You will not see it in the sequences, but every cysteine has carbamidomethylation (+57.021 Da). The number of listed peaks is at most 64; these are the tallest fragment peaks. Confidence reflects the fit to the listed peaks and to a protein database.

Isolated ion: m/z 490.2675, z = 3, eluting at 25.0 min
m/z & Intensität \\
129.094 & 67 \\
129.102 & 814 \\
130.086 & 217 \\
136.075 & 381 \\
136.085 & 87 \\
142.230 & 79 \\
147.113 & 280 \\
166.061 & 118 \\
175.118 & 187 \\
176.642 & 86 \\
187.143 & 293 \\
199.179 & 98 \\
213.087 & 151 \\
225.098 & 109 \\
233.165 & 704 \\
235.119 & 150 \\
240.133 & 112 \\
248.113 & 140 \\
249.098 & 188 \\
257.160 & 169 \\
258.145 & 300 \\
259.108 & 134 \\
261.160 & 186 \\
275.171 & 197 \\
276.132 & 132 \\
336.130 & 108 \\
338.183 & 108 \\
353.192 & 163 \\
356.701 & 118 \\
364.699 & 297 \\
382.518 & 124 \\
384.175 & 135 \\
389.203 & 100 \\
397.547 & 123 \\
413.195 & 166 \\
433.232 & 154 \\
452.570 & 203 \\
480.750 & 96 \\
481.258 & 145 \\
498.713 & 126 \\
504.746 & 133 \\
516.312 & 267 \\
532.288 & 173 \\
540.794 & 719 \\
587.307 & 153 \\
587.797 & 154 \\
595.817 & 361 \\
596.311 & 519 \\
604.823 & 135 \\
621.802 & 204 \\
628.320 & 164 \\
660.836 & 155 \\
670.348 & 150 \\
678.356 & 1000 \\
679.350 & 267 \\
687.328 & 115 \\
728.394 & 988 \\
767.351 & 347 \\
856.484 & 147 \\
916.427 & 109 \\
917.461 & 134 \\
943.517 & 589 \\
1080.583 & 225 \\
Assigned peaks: 147.113 y(1) +K, 275.171 y(2) +Q, 516.312 y(4) +LQ, 728.394 y(6) +PD, 364.699 y(6)++, 856.484 y(7) +K, 943.517 y(8) +S, 1080.583 y(9) +H, 540.794 y(9)++, 604.823 y(10)++ +Q, 678.356 y(11)++ +F, 452.570 y(11)+++, 261.160 b(2) +IF, 129.102 y(1)-H2O, 130.086 y(1)-NH3, 257.160 y(2)-H2O, 258.145 y(2)-NH3, 595.817 y(10)-H2O++, 596.311 y(10)-NH3++, 233.165 a(2), 213.087 internal-PD, 225.098 internal-HS, 276.132 internal-FQ, 353.192 internal-HSK, 413.195 internal-FQH
First choice: IFQHSKPDLQQK
ID confidence: 99%
PTMs: none | Molecular formula: C66H105N19O19 | Precursor error: -1.9 ppm | Matched intensity: 61% | Protein match: NBAS subunit of NRZ tethering complex (NBAS, A2RRP1) | Location: 972-983 | Organism: Homo sapiens | Observed mass: 1467.781 Da

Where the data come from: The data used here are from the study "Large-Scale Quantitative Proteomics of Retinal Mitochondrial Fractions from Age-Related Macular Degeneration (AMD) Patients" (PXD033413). Taxonomy: Homo sapiens. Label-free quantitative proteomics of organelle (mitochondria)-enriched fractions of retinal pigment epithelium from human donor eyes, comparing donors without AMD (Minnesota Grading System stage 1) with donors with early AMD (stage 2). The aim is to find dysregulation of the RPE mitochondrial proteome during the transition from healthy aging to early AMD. The sample: material: retinal pigment epithelium, organelle-enriched fraction; clinical group: early AMD (Minnesota Grading System stage 2). Protease for the digest: trypsin. Measured on Orbitrap Fusion Lumos.